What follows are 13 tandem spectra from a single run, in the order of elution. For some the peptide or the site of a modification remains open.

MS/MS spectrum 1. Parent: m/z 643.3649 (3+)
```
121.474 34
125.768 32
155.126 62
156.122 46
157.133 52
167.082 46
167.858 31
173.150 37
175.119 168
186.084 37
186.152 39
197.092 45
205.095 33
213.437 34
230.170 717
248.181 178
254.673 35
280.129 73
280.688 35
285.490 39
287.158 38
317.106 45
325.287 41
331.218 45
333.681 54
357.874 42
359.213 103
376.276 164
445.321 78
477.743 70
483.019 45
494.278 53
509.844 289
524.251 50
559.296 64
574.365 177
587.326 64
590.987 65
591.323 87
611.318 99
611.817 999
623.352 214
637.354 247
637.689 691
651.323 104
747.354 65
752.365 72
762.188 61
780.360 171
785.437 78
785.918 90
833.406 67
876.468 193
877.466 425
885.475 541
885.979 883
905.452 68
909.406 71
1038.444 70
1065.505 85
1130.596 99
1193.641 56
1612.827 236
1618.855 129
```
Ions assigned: {"whole tag": 230.170, "a1": 331.218, "b1": 359.213, "y1": 376.276, "y3++": 445.321, "a2": 494.278, "y4++": 509.844, "y5++": 574.365, "parent-NH3+++": 637.354, "parent-NH3+++ iso1": 637.689, "b3": 651.323, "a4": 752.365, "b4": 780.360, "b5": 909.406, "b6": 1038.444}
Peptide: (+229.16)-EYEEEERK(+229.16)K(+229.16) selected as M+1
Confidence: very strong
Formula: C76[13C]12H142N17[15N]3O27; Intensity explained: 33%; Cleavages seen: 6 of 8; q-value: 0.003; Protein's organism: Homo sapiens; Order not fixed by the main ion series: Y2-E3, R7-K8

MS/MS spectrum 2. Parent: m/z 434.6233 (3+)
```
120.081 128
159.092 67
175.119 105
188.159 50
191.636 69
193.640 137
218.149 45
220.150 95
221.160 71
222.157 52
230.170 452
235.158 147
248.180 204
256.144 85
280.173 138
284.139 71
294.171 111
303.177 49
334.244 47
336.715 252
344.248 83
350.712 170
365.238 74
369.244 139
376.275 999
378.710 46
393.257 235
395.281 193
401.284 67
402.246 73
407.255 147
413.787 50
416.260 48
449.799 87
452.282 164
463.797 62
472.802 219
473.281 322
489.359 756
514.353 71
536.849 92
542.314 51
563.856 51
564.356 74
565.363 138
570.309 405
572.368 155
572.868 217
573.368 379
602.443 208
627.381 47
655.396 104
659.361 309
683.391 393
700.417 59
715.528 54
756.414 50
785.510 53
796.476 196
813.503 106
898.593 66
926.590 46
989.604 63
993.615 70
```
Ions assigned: {"whole tag": 230.170, "b4++": 350.712, "y1": 376.275, "b5++": 407.255, "y5++": 416.260, "b6++": 463.797, "y6++": 472.802, "y2": 489.359, "y3": 602.443, "b4-NH3": 683.391, "b4": 700.417, "a5": 785.510, "b5-NH3": 796.476, "b5": 813.503, "a6": 898.593, "b6": 926.590}
Peptide: (+229.16)-KLNDLIK(+229.16)
Confidence: very weak
Not ruled out: K(+229.16)LNDLIK(+229.16) (very weak)
The peaks do not settle the modification site.

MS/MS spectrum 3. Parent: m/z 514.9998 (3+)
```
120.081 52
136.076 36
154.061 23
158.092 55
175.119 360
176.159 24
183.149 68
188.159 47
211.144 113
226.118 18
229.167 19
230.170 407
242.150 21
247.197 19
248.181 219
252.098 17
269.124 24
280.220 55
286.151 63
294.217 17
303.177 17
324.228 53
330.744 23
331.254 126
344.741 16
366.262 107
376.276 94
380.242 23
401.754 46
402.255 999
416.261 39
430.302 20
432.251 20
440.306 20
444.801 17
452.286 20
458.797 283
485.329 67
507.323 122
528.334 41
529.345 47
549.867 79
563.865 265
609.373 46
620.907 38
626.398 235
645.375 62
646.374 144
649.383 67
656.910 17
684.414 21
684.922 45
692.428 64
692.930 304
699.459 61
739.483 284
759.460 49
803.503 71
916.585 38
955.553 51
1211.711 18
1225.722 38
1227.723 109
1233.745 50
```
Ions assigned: {"y1-NH3": 158.092, "y1": 175.119, "IP-CO internal": 183.149, "IP internal": 211.144, "whole tag": 230.170, "LQ internal": 242.150, "y2-NH3": 286.151, "b1++": 294.217, "y2": 303.177, "IPL internal": 324.228, "b2++": 344.741, "b3++": 402.255, "y3": 416.261, "PLLQ internal": 452.286, "b4++": 458.797, "b5++": 507.323, "y4": 529.345, "b6++": 563.865, "y5-NH3": 609.373, "y5": 626.398, "y6": 739.483, "b3": 803.503, "b4": 916.585, "y8": 955.553}
Peptide: (+229.16)-K(+229.16)TDIPLLQR selected as M+1
Confidence: very strong
Formula: C64[13C]8H126N16[15N]2O18; Intensity explained: 61%; Cleavages seen: 8 of 8; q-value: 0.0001; Protein's organism: Homo sapiens; Order not fixed by the main ion series: none

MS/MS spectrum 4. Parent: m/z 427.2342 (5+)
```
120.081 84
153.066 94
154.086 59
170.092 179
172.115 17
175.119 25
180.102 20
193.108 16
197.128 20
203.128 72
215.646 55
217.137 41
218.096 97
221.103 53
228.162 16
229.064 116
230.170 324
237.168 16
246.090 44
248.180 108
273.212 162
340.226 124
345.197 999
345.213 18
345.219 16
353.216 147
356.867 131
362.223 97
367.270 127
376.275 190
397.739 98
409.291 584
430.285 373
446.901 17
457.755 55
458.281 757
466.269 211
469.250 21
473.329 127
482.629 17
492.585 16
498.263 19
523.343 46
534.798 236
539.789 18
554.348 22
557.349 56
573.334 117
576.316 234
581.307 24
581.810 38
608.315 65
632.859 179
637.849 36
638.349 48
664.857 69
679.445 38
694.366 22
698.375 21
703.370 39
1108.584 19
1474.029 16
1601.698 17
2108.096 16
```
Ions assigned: {"Imm-F": 120.081, "NM-CO internal": 218.096, "whole tag": 230.170, "NM internal": 246.090, "y3++": 340.226, "b1": 345.197, "y6+++": 356.867, "y1": 376.275, "y4++": 397.739, "a2": 430.285, "y5-NH3++": 457.755, "b2": 458.281, "y5++": 466.269, "y2": 523.343, "y6++": 534.798, "b3": 557.349, "y7-CH4SO++": 576.316, "y7++": 608.315, "y8-CH4SO++": 632.859, "y8++": 664.857, "y3": 679.445}
Peptide: (+229.16)-DIVNMLM(+15.99)HHDRFK(+229.16) selected as M+2
Confidence: very strong
Formula: C88[13C]8H154N24[15N]2O24S2; Intensity explained: 62%; Cleavages seen: 11 of 12; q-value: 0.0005; Order not fixed by the main ion series: N4-M5

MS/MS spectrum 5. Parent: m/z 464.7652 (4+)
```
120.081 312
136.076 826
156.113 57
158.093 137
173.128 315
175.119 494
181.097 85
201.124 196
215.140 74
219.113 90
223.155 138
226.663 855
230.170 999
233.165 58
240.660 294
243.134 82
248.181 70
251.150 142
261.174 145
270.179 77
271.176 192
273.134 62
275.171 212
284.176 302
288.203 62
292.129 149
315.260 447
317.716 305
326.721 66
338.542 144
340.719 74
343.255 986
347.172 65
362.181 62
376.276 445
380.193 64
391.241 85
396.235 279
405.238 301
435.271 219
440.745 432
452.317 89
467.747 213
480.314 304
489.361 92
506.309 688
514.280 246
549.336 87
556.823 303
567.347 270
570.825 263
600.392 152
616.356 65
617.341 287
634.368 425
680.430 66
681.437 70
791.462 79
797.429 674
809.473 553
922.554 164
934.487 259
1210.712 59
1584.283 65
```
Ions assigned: {"Imm-F": 120.081, "Imm-Y": 136.076, "y1-NH3": 158.093, "SL-CO internal": 173.128, "y1": 175.119, "SL internal": 201.124, "LE-CO internal": 215.140, "AF internal": 219.113, "LH-CO internal": 223.155, "whole tag": 230.170, "b2++": 240.660, "LE internal": 243.134, "LH internal": 251.150, "y2-NH3": 271.176, "b3-H2O++": 275.171, "b3++": 284.176, "y2": 288.203, "YQ internal": 292.129, "a1": 315.260, "b4++": 340.719, "b1": 343.255, "QAF internal": 347.172, "ELH-H2O internal": 362.181, "ELH internal": 380.193, "b5-H2O++": 396.235, "b5++": 405.238, "y3": 435.271, "a2": 452.317, "y7++": 467.747, "b2": 480.314, "y4": 506.309, "b3-H2O": 549.336, "b3": 567.347, "y5-NH3": 617.341, "y5": 634.368, "b4": 680.430, "b5-H2O": 791.462, "y6": 797.429, "b5": 809.473, "b6": 922.554, "y7": 934.487}
Peptide: (+229.16)-LHSLELHYQAFLR
Confidence: very strong
Formula: C84[13C]4H135N22[15N]O21; Intensity explained: 74%; Cleavages seen: 12 of 12; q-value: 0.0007; Protein's organism: Homo sapiens; Order not fixed by the main ion series: none

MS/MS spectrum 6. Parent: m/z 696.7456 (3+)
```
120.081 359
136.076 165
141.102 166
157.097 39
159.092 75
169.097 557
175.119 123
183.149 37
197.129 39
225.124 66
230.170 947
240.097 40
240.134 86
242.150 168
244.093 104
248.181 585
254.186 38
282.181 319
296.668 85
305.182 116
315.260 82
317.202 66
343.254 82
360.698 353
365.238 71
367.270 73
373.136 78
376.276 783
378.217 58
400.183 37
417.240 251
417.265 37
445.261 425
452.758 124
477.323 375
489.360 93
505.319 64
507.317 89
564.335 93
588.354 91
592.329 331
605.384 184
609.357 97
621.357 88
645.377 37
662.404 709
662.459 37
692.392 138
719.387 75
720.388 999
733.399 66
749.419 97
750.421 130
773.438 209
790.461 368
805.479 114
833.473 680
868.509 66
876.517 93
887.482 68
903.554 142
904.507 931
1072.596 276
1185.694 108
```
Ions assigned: {"Imm-F": 120.081, "AP-CO internal": 141.102, "AP internal": 169.097, "whole tag": 230.170, "APA internal": 240.134, "QL internal": 242.150, "LAP internal": 282.181, "b1": 317.202, "y1": 376.276, "a2": 417.265, "b2": 445.261, "y2": 477.323, "a3": 564.335, "y3-NH3": 588.354, "b3": 592.329, "y3": 605.384, "y4-NH3": 645.377, "y4": 662.404, "a4": 692.392, "b4": 720.388, "y5-NH3": 773.438, "y5": 790.461, "a5": 805.479, "b5": 833.473, "a6": 876.517, "b6-NH3": 887.482, "y6": 903.554, "b6": 904.507, "b8": 1072.596, "b9": 1185.694}
Peptide: (+229.16)-SQFQLAPAILQGQTK(+229.16)
Confidence: very strong
Formula: C89[13C]8H160N22[15N]2O26; Intensity explained: 73%; Cleavages seen: 13 of 14; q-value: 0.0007; Protein's organism: Homo sapiens; Order not fixed by the main ion series: P7-A8

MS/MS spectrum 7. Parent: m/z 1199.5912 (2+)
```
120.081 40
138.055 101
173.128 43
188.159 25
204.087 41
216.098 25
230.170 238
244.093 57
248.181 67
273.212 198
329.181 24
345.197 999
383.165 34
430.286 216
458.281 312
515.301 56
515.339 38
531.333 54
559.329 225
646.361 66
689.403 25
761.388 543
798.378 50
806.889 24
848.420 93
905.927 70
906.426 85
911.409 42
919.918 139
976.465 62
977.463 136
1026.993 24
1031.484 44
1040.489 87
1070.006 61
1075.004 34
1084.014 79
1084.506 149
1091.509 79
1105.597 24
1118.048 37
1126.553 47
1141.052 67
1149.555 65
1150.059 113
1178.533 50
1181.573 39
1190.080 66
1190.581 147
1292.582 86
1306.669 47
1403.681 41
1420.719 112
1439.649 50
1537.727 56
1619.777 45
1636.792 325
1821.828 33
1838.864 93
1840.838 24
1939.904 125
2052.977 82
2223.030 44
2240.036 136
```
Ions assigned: {"Imm-F": 120.081, "QS internal": 216.098, "whole tag": 230.170, "EN internal": 244.093, "IQS internal": 329.181, "b1": 345.197, "a2": 430.286, "b2": 458.281, "a3": 531.333, "b3": 559.329, "b4": 646.361, "b5": 761.388, "b12++": 798.378, "b6": 848.420, "b14-NH3++": 911.409, "b14++": 919.918, "b15++": 976.465, "b7": 977.463, "y18++": 1026.993, "b16-H2O++": 1031.484, "b16++": 1040.489, "b17-H2O++": 1075.004, "b17++": 1084.014, "b17++ iso1": 1084.506, "b8": 1091.509, "y9": 1105.597, "b9": 1178.533, "parent-H2O++": 1190.080, "parent-NH3++": 1190.581, "b10": 1292.582, "y11": 1306.669, "y12-NH3": 1403.681, "y12": 1420.719, "b11": 1439.649, "y14-NH3": 1619.777, "y14": 1636.792, "y17": 1939.904, "y18": 2052.977}
Peptide: (+229.16)-DITSDSENSNFRNEIQSLV selected as M+1
Confidence: very strong
Formula: C97[13C]4H162N27[15N]O39; Intensity explained: 76%; Cleavages seen: 16 of 18; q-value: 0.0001; Protein's organism: Homo sapiens; Order not fixed by the main ion series: N13-E14, L18-V19

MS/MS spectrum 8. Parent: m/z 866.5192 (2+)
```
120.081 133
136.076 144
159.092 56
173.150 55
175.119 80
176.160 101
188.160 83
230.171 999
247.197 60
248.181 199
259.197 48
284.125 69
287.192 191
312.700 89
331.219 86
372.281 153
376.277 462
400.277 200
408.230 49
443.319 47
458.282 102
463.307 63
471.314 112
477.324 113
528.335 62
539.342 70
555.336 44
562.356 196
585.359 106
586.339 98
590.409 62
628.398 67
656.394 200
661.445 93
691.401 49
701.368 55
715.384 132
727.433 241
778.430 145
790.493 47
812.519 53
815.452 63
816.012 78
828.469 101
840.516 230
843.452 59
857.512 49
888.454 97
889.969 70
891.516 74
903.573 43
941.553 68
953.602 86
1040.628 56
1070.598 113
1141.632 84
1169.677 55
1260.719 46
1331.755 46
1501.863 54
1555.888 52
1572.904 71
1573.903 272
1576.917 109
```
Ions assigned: {"Imm-W": 159.092, "whole tag": 230.171, "a1": 259.197, "b1": 287.192, "a2": 372.281, "y1": 376.277, "b2": 400.277, "a3": 443.319, "b3": 471.314, "b4": 528.335, "y2": 562.356, "b5": 585.359, "a6": 628.398, "b6": 656.394, "y3": 691.401, "b7": 727.433, "y4": 778.430, "a8": 812.519, "b8": 840.516, "y5": 891.516, "b9": 953.602, "b10": 1040.628, "b11": 1169.677, "y10": 1260.719, "y11": 1331.755}
Peptide: (+229.16)-GLAGGAALLSEWK(+229.16) selected as M+1
Confidence: very strong
Formula: C74[13C]8H133N17[15N]2O21; Intensity explained: 54%; Cleavages seen: 12 of 12; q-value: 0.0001; Protein's organism: Homo sapiens; Order not fixed by the main ion series: none

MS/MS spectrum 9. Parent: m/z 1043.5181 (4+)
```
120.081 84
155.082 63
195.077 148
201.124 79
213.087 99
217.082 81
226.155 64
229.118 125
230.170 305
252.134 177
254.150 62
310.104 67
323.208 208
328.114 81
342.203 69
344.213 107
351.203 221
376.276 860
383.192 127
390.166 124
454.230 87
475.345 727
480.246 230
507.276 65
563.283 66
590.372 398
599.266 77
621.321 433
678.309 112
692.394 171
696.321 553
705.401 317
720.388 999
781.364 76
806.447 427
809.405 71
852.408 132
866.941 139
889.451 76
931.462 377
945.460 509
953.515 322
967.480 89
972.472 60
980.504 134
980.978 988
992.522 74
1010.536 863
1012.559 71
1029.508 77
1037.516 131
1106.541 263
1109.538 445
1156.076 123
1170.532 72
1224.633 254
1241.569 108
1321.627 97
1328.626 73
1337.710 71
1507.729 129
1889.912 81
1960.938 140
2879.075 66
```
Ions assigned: {"Imm-F": 120.081, "VE-CO internal": 201.124, "PD internal": 213.087, "TD internal": 217.082, "VE internal": 229.118, "whole tag": 230.170, "DLI internal": 342.203, "b1": 344.213, "y1": 376.276, "PYE internal": 390.166, "y2": 475.345, "b2": 507.276, "y3": 590.372, "b3": 621.321, "a4": 692.394, "y4": 705.401, "b4": 720.388, "y5": 806.447, "y14-H2O++": 889.451, "y6": 953.515, "b6": 980.504, "y7-H2O": 992.522, "y7": 1010.536, "b7": 1109.538, "y9": 1224.633, "b9": 1321.627, "y10": 1337.710, "b11": 1507.729}
Peptide: (+229.16)-NYNVPYEPDSVVMAEAPP(+15.99)GVETDLIDVGFTDDVK(+229.16) selected as M+1
Confidence: moderate
Not ruled out: (+229.16)-NYNVPYEPDSVVM(+15.99)AEAPPGVETDLIDVGFTDDVK(+229.16) selected as M+1 (very weak)
The peaks do not settle the modification site.
Protein's organism: Homo sapiens

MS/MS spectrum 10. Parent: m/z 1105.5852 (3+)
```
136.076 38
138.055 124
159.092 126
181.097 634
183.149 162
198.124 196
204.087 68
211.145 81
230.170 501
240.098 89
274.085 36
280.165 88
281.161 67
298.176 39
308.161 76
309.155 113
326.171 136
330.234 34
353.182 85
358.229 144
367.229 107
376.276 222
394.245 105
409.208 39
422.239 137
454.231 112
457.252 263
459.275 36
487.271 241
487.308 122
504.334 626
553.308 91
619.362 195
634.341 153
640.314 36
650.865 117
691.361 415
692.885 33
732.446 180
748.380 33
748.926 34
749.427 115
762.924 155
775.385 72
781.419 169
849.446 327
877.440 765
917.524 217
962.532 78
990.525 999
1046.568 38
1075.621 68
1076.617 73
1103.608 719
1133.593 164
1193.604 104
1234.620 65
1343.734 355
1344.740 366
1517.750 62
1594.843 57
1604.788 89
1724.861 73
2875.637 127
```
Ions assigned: {"Imm-Y": 136.076, "Imm-W": 159.092, "IP-CO internal": 183.149, "IP internal": 211.145, "whole tag": 230.170, "PLS-H2O internal": 280.165, "PLS internal": 298.176, "a1": 330.234, "b1": 358.229, "y1": 376.276, "y5-NH3++": 422.239, "b2": 487.271, "y2-NH3": 487.308, "y2": 504.334, "y3": 619.362, "b3": 634.341, "b4": 691.361, "y4": 732.446, "a5": 849.446, "b5": 877.440, "y6": 917.524, "a6": 962.532, "b6": 990.525, "y7": 1046.568, "a7": 1075.621, "a7 iso1": 1076.617, "b7": 1103.608, "y8": 1133.593, "y10": 1343.734, "y10 iso1": 1344.740, "y13": 1724.861}
Peptide: (+229.16)-QEFGWLIPM(+15.99)QLMSYPLSEGQLDQK(+229.16) selected as M+2
Confidence: moderate
Not ruled out: (+229.16)-QEFGWLIPMQLM(+15.99)SYPLSEGQLDQK(+229.16) selected as M+2 (very weak); (+229.16)-QEFGWLIP(+15.99)MQLMSYPLSEGQLDQK(+229.16) selected as M+2 (very weak)
The peaks do not settle the modification site.
Protein's organism: Homo sapiens

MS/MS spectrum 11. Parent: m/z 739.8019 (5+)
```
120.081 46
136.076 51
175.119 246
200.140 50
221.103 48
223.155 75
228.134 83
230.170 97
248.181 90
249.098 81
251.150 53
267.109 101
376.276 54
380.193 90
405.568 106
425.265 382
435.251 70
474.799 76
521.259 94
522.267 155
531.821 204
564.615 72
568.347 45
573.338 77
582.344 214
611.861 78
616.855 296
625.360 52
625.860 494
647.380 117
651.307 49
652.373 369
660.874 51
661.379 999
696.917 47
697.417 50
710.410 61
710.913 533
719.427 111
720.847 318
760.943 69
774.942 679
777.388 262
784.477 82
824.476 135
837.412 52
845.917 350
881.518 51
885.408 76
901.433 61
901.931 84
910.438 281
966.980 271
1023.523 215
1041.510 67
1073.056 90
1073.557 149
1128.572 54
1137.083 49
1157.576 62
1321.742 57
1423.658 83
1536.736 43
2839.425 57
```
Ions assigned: {"Imm-F": 120.081, "Imm-Y": 136.076, "y1": 175.119, "VQ-CO internal": 200.140, "HI-CO internal": 223.155, "VQ internal": 228.134, "whole tag": 230.170, "EH-H2O internal": 249.098, "HI internal": 251.150, "EH internal": 267.109, "IEH internal": 380.193, "b3++": 425.265, "b4++": 474.799, "y8++": 521.259, "y4": 522.267, "b5++": 531.821, "b6-H2O++": 573.338, "b6++": 582.344, "b7-H2O++": 616.855, "b7++": 625.860, "y5": 651.307, "b8-H2O++": 652.373, "b8++": 661.379, "b9++": 710.913, "y12++": 720.847, "b10++": 774.942, "y13++": 777.388, "b11++": 824.476, "y14-NH3++": 837.412, "y14++": 845.917, "y7": 885.408, "y15-H2O++": 901.433, "y15-NH3++": 901.931, "y15++": 910.438, "y16++": 966.980, "y17++": 1023.523, "y8": 1041.510, "y18++": 1073.056, "y18++ iso1": 1073.557, "y19-NH3++": 1128.572, "y19++": 1137.083, "b8": 1321.742, "y12-NH3": 1423.658, "y13-NH3": 1536.736}
Peptide: (+229.16)-K(+229.16)FDVNTSAVQVLIEHIGNLDRAYEFAER selected as M+2
Confidence: very strong
Formula: C160[13C]8H264N42[15N]2O49; Intensity explained: 86%; Cleavages seen: 19 of 27; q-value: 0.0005; Protein's organism: Homo sapiens; Order not fixed by the main ion series: K1-D3, G17-D20, A22-Y23, F25-E27

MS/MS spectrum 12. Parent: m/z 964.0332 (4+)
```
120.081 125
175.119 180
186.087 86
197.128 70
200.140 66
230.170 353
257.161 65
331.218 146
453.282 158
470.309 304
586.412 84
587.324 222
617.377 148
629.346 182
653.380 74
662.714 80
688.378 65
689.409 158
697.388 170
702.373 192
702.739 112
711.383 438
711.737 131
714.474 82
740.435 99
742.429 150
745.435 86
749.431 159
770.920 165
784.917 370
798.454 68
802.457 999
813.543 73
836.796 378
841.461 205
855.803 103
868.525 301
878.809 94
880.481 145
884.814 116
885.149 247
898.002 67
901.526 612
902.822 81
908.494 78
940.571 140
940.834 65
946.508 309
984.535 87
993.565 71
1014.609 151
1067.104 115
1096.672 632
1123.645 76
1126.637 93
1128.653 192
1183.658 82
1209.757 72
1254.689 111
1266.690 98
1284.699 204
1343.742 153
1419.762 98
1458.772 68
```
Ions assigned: {"Imm-F": 120.081, "y1": 175.119, "AN internal": 186.087, "PV internal": 197.128, "whole tag": 230.170, "y2-NH3": 257.161, "b1": 331.218, "y4-NH3": 453.282, "y4": 470.309, "b12+++": 587.324, "y5": 617.377, "b14+++": 662.714, "b5": 689.409, "b15+++": 711.737, "y6": 745.435, "b16+++": 749.431, "b17+++": 798.454, "y7": 802.457, "b18+++": 836.796, "b19+++": 855.803, "b12++": 880.481, "b20+++": 884.814, "b20+++ iso1": 885.149, "y8": 901.526, "b21+++": 908.494, "b22+++": 946.508, "b14++": 993.565, "y9": 1014.609, "b15++": 1067.104, "b16++": 1123.645, "y10": 1128.653, "b18++": 1254.689, "y13": 1343.742, "y14": 1458.772}
Peptide: (+229.16)-TLSGTPEESK(+229.16)RDILFLFDGSANLVGQFPVVR selected as M+2
Confidence: very strong
Formula: C169[13C]8H282N42[15N]2O51; Intensity explained: 58%; Cleavages seen: 18 of 30; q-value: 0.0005; Protein's organism: Homo sapiens; Order not fixed by the main ion series: L2-T5, P6-D12, P28-V30

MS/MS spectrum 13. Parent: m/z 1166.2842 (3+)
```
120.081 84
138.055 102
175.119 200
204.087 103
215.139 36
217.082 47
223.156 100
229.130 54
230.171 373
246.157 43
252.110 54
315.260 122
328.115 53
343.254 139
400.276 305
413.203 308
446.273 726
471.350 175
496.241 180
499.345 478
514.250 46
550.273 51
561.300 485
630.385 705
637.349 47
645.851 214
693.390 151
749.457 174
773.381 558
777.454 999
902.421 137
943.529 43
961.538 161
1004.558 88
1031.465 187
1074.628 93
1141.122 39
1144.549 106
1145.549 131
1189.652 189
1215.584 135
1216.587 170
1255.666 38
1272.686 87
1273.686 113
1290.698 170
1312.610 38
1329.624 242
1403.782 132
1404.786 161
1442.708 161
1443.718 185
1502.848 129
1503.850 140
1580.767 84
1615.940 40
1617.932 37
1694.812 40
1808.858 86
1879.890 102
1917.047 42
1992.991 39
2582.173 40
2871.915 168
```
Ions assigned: {"Imm-F": 120.081, "y1": 175.119, "TL internal": 215.139, "DT internal": 217.082, "y2-NH3": 229.130, "whole tag": 230.171, "y2": 246.157, "a1": 315.260, "PDD internal": 328.115, "b1": 343.254, "b2": 400.276, "PSLD internal": 413.203, "y4": 446.273, "a3": 471.350, "b3": 499.345, "PSLDT internal": 514.250, "y5": 561.300, "b4": 630.385, "a5": 749.457, "y7": 773.381, "b5": 777.454, "y8": 902.421, "b7-H2O": 943.529, "b7": 961.538, "y9": 1031.465, "b8": 1074.628, "y10": 1144.549, "y10 iso1": 1145.549, "b9": 1189.652, "y11": 1215.584, "y11 iso1": 1216.587, "b10-H2O": 1272.686, "b10-H2O iso1": 1273.686, "b10": 1290.698, "y12-NH3": 1312.610, "y12": 1329.624, "b11": 1403.782, "b11 iso1": 1404.786, "y13": 1442.708, "y13 iso1": 1443.718, "b12": 1502.848, "b12 iso1": 1503.850, "b13": 1615.940, "y15": 1694.812, "y16": 1808.858, "y17": 1879.890}
Peptide: (+229.16)-LGVMFPSLDTLVLANN(+0.98)HLNAIEEPDDSLAR selected as M+2
Confidence: weak
Not ruled out: (+229.16)-LGVMFPSLDTLVLAN(+0.98)NHLNAIEEPDDSLAR selected as M+2 (very weak); (+229.16)-LGVMFPSLDTLVLANNHLNAIEEPDDSLAR selected as M+3 (very weak)
The 1 Da shift has two readings: isotope or deamidation.
Protein's organism: Homo sapiens

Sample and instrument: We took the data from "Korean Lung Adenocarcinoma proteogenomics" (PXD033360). The biological source of the sample is Homo sapiens. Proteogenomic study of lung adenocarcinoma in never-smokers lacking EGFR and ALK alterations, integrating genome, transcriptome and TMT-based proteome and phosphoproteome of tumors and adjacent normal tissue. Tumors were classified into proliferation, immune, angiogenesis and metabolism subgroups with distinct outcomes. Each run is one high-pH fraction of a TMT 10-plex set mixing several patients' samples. Peptides were generated by digestion with trypsin. Setup: Q Exactive, HCD.